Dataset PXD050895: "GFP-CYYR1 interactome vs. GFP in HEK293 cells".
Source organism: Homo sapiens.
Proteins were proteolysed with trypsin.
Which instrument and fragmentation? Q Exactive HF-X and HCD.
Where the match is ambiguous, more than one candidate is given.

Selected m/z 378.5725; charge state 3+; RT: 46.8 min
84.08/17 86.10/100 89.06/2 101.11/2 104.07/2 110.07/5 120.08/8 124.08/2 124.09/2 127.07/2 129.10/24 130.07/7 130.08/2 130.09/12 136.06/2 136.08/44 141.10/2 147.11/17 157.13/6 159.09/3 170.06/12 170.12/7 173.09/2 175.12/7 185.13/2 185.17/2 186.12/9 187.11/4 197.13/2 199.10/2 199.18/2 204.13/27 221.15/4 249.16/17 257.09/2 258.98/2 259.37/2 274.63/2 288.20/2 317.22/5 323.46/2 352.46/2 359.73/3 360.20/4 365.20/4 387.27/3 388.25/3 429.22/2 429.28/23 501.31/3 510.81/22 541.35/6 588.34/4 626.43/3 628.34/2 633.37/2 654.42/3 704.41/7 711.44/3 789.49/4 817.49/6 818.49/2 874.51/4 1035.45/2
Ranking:
1. LYLRSIAIGK [very high]
Modified residues: none; Calculated monoisotopic mass: 1132.6968 Da; Backbone bonds with an ion: 7 of 9; Source protein: Amyloid protein-binding protein 2 (APPBP2, Q92624); Position in protein: 494-503; Taxon: Homo sapiens; Observed mass: 1132.696 Da; Residues the ladder does not order: L3-S5
Peak identities:
- imm(K-NH3), 84.08
- imm(L/I), 86.10
- imm(K), 101.11
- y1-H2O, 129.10
- y1-NH3, 130.09
- imm(Y), 136.08
- y1, 147.11
- int(IA-CO), 157.13
- int(IA), 185.13
- y2-H2O, 186.12
- y2-NH3, 187.11
- y2, 204.13
- a2, 249.16
- y3, 317.22
- y4, 388.25
- y8++, 429.28
- y9++, 510.81
- b5, 633.37
- b7, 817.49